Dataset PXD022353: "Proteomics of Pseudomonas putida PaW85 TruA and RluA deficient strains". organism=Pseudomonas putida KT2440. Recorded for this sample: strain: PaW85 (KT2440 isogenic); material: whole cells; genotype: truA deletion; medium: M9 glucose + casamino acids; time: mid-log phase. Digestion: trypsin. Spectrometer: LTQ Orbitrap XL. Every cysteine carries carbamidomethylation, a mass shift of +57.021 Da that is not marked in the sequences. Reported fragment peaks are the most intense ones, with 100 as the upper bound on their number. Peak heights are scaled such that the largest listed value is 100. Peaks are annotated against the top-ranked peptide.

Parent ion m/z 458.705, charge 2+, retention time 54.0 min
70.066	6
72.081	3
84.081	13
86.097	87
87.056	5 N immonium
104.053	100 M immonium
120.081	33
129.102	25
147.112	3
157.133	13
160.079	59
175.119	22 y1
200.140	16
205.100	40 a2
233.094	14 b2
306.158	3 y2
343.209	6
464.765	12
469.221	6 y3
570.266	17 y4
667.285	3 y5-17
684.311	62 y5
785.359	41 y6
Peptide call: MTNTYMR
Conf.: 0.99
Formula: C37H61N11O12S2; Monoisotopic mass: 915.3943 Da; Intensity explained: 53%; Cleavages seen: 6 of 6; Protein match: Protease involved in Microcin B17 maturation and in sensitivity to the DNA gyrase inhibitor LetD (tldD, Q88PB0); Position in protein: 360-366; Organism: Pseudomonas putida; Measured neutral mass: 915.395 Da